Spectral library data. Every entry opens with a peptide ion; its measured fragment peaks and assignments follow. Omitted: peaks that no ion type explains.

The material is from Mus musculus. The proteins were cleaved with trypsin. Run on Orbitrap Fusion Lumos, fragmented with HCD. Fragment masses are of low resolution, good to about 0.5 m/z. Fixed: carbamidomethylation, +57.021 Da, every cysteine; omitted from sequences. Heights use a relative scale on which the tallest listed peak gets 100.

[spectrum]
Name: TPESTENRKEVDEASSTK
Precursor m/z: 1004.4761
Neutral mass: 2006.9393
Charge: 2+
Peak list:
129.1   43.8 (y1-H2O)
147.1   29.8 (y1)
171.1   23.8 (a2)
248.2   22.8 (y2)
335.2   60.5 (y3)
422.2   100.0 (y4)
423.2   38.8 (y4 isotope)
493.1   52.2 (y5)
604.2   21.1 (y6-H2O)
622.3   83.4 (y6)
623.3   24.2 (y6 isotope)
645.3   22.1 (b6)
682.3   32.4 (y12++)
737.3   26.4 (y7)
741.2   48.0 (b7-H2O)
836.3   38.7 (y8)
841.2   84.0 (y15++)
881.2   64.8 (b16++)
898.4   19.5 (b8-NH3)
905.7   38.8 (y16++)
915.4   19.3 (b8)
995.8   66.8 (p-H2O++)
1386.7   19.4 (b12)
Confidence in the match: 0.99

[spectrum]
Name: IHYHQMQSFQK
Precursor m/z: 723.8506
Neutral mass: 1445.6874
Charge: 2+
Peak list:
110.1   15.8 (H immonium)
120.1   12.5 (F immonium)
136.1   29.4 (Y immonium)
147.2   28.6 (y1)
223.2   21.3 (a2)
251.2   100.0 (b2)
257.2   13.1 (y2-H2O)
275.2   12.2 (y2)
414.2   57.2 (b3)
415.2   17.7 (b3 isotope)
422.3   7.6 (y3)
509.2   17.8 (y4)
517.3   12.4 (y8++)
551.2   13.0 (b4)
599.0   25.0 (y9++)
637.2   13.7 (y5)
667.4   49.4 (y10++)
679.3   19.9 (b5)
680.4   9.2 (b5 isotope)
715.1   10.1 (p-H2O++)
768.2   16.0 (y6)
769.4   10.3 (y6 isotope)
810.4   8.6 (b6)
879.4   11.3 (y7-NH3)
880.4   7.8 (y7-NH3 isotope)
896.3   19.6 (y7)
897.4   12.8 (y7 isotope)
938.4   8.8 (b7)
1033.4   8.5 (y8)
Confidence in the match: 0.99

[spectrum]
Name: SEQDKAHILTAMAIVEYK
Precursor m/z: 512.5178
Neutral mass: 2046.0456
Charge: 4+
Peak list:
136.1   15.8 (Y immonium)
147.0   50.5 (y1)
310.2   52.8 (y2)
439.1   38.3 (y3)
538.2   75.8 (y4)
539.2   33.5 (y4 isotope)
553.3   44.0 (b10-H2O++)
598.0   100.0 (b11++)
651.3   30.7 (y5)
652.2   12.6 (y5 isotope)
663.5   35.7 (b12++)
722.3   28.3 (y6)
723.4   12.2 (y6 isotope)
Confidence in the match: 0.99